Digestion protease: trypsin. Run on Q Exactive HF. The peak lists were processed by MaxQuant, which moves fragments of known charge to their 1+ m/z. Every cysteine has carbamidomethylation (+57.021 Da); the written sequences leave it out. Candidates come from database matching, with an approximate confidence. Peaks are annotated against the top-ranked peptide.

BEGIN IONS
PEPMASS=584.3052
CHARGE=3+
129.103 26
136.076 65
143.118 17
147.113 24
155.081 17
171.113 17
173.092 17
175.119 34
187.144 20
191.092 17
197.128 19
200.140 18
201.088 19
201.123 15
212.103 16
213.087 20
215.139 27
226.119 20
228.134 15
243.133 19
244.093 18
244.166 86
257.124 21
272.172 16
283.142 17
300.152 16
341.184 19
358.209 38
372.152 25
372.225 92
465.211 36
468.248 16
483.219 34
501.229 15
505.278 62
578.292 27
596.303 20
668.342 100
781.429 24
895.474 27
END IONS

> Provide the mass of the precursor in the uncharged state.
1749.894 Da; that is (m/z − 1.00728) times 3.

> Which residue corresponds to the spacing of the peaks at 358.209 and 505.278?
Peak-to-peak difference 147.069; matches phenylalanine (F), residue mass 147.068.

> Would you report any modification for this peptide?
No modifications to list.

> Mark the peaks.
147.11 = y(1), 244.17 = y(2), 358.21 = y(3), 505.28 = y(4), 668.34 = y(5), 781.43 = y(6), 895.47 = y(7), 201.09 = b(2), 501.23 = b(5), 129.10 = y(1)-H2O, 341.18 = y(3)-NH3, 483.22 = b(5)-H2O, 596.30 = b(6)-H2O, 173.09 = a(2), 187.14 = internal TL-CO, 197.13 = internal TL-H2O, 200.14 = internal NL-CO, 212.10 = internal NP, 215.14 = internal TL, 228.13 = internal NL, 243.13 = internal LE, 244.09 = internal EN, 136.08 = Imm-Y

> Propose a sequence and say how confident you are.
{"EAAQTLLENLYFNPK": "99%"}

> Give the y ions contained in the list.
y1, y2, y3, y4, y5, y6 and y7.

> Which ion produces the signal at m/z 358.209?
At m/z 358.209 the ion is y(3), which denotes the last 3 residues (NPK), charge 1+.

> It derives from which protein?
DNA-directed RNA polymerase subunit beta (rpoB, A0ABY3Z409), residues 278 to 292.

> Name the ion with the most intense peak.
The ion y(5) accounts for m/z 668.342: the last 5 residues (YFNPK), charge 1+.